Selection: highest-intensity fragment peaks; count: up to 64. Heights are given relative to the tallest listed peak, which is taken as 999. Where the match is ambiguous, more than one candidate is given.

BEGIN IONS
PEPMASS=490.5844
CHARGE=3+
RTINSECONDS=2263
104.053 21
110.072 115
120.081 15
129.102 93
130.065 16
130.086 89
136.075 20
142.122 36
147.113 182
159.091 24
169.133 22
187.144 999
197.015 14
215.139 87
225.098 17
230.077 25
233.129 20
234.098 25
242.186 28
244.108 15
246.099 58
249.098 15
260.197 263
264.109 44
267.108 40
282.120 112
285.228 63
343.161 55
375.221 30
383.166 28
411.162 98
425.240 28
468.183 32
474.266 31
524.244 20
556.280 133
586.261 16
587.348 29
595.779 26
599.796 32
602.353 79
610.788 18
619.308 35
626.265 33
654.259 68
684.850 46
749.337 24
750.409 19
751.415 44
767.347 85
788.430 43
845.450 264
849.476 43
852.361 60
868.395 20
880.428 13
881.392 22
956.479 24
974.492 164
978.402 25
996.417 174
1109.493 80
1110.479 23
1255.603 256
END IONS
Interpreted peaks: y1 +K 147.113; y2 +I 260.197; y3 +D 375.221; y5 +IN 602.353; y6 +W 788.430; y7 +G 845.450; y8 +E 974.492; y9^2 +H 556.280; y10^2 +S 599.796; y11 +G 1255.603; y12^2 +L 684.850; b2 +TL 215.139; b8 868.395; y1-18 129.102; y1-17 130.086; y2-18 242.186; y8-18 956.479; a2 187.144; internal SH 225.098; internal ND 230.077; internal GW 244.108; internal HE-18 249.098; internal GSH-18 264.109; internal HE 267.108; internal GSH 282.120; internal IND 343.161; internal GSHE 411.162; Imm-H 110.072; Imm-W 159.091
ID: TLGSHEGWINDIK (confidence 99%)
Formula: C65H100N18O21; Calculated mass: 1468.7310 Da; Precursor error: +0.2 ppm; Share of listed intensity explained: 73%; Cleavages seen: 11 of 12; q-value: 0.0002; Protein: Thioredoxin domain-containing protein (SMACR_07435, A0A8S8ZLW2); Protein positions: 80-92; Species: Sordaria macrospora; Observed mass: 1468.731 Da

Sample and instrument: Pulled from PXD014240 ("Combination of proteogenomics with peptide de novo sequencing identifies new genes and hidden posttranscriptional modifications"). Organism of origin: Sordaria macrospora. Conditions of this sample: strain: R19027 (wild type); genotype: wild type; genome: PRJNA391581; material: mycelium; time: 7 days; medium: BMM liquid medium; method: trypsin digestion, pH 8. Proteolysis: trypsin.